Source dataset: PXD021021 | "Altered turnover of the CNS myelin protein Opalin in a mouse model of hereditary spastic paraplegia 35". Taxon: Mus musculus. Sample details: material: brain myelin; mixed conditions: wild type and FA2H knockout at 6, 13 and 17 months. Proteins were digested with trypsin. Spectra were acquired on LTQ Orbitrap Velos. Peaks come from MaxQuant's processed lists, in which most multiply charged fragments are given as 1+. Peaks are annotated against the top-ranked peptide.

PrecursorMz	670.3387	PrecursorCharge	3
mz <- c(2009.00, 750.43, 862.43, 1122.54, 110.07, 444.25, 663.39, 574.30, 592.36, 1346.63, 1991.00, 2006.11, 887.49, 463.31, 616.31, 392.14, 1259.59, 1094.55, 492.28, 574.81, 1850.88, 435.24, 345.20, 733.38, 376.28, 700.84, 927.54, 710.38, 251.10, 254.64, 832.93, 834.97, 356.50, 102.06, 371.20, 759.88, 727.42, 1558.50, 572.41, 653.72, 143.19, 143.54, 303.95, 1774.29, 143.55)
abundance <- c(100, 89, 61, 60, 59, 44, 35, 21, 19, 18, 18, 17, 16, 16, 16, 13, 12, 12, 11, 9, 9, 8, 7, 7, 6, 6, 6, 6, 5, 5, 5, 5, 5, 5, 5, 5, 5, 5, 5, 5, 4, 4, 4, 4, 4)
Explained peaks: {"y1+ +K(tmt)": 376.28, "y2+ +S": 463.31, "y3+ +E": 592.36, "y4+ +A": 663.39, "y5+ +S": 750.43, "y6+ +H": 887.49, "y6++": 444.25, "y8++ +PY": 574.30, "y13++": 832.93, "b1+ +(tmt)-D": 345.20, "b2+ +F": 492.28, "b5+ +PGS": 733.38, "b6+ +E": 862.43, "b8+ +PY": 1122.54, "b9+ +H": 1259.59, "b10+ +S": 1346.63, "y6-H2O++": 435.24, "a8+": 1094.55, "immonium E": 102.06, "immonium H": 110.07}
Possible identities:
* (tmt)-DFPGSEPYHSAESK(tmt) (almost certain)
Elemental formula: C84[13C]8H135N19[15N]2O29
Error: -0.0 ppm
Explained intensity: 65%
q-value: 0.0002
Protein: Septin-4 (Septin4, P28661)
Position in protein: 40-53
Observed mass: 2007.994 Da
Order not fixed by the main ion series: P3-S5, P7-Y8